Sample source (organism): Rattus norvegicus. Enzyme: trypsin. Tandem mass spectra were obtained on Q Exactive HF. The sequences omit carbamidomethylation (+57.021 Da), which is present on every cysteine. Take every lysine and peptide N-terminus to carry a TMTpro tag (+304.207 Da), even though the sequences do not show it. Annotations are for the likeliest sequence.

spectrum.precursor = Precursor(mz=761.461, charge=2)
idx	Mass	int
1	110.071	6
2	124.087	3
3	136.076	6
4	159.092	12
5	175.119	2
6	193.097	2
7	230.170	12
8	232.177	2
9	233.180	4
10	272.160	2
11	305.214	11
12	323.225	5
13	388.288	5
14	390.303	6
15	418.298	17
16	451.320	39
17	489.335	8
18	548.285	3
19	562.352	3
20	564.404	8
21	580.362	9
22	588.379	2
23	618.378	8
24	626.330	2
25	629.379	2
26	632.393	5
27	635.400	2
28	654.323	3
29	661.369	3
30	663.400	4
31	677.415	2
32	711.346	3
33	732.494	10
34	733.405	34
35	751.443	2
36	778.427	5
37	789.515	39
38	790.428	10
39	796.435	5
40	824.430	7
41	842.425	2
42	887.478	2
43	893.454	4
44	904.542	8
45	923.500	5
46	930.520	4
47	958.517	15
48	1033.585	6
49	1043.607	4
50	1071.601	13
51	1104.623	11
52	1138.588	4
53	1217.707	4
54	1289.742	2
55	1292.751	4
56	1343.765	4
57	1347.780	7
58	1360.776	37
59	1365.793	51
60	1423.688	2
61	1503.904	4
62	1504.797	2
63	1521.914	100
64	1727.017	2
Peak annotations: [(1521.914, "precursor"), (451.320, "y1"), (789.515, "y5"), (733.405, "b4"), (418.298, "b1"), (958.517, "b7"), (1071.601, "b8"), (305.214, "intact tag"), (1104.623, "y8"), (732.494, "y4"), (790.428, "b5"), (904.542, "y6"), (564.404, "y2"), (618.378, "b3"), (489.335, "b2"), (390.303, "a1"), (1033.585, "y7"), (930.520, "a7"), (1043.607, "a8"), (887.478, "b6")]
Best candidate: LAEDGPAIK [secure]
Modified residues: only the fixed ones
Calculated mass: 1520.9059 Da
Share of listed intensity explained: 58%